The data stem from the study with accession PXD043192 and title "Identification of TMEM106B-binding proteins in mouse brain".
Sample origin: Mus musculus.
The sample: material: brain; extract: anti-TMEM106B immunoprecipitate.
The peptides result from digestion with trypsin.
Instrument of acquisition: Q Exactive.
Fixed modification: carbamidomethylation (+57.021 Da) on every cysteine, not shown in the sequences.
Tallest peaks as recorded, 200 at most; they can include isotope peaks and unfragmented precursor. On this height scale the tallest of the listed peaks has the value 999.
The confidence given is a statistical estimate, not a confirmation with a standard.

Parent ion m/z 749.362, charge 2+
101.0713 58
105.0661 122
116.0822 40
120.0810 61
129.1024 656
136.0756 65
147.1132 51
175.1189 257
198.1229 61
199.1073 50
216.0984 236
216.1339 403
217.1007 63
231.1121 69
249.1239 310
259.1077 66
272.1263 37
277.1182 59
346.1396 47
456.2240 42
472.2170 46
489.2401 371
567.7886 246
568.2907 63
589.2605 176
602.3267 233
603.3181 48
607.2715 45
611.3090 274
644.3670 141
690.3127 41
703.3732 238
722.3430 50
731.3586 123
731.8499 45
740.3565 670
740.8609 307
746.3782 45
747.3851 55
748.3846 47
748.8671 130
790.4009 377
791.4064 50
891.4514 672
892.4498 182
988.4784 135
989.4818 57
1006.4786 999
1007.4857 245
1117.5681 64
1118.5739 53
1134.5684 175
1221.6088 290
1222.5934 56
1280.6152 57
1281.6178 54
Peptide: EFSKDTSTIGQER - very high
Modifications: none
Explained intensity: 75%
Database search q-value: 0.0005
Protein: Spectrin beta chain (Sptbn2, Q68FG2)
Observed mass: 1496.709 Da
Annotation:
1006.4786 → y9
891.4514 → y8
740.3565 → precursor-H2O++
216.1339 → SK internal
790.4009 → y7
489.2401 → y4
249.1239 → a2
740.8609 → precursor-H2O++ M+1
1221.6088 → y11
611.3090 → y11++
175.1189 → y1
567.7886 → y10++
1007.4857 → y9 M+1
703.3732 → y6
602.3267 → y5
892.4498 → y8 M+1
589.2605 → b5-H2O
1134.5684 → y10
988.4784 → y9-H2O
259.1077 → b2-H2O
568.2907 → y10++ M+1
120.0810 → immonium F
198.1229 → SK-H2O internal
277.1182 → b2
101.0713 → immonium Q
989.4818 → y9-H2O M+1
791.4064 → y7 M+1
346.1396 → b3-H2O
472.2170 → y4-NH3
607.2715 → b5
690.3127 → b6-H2O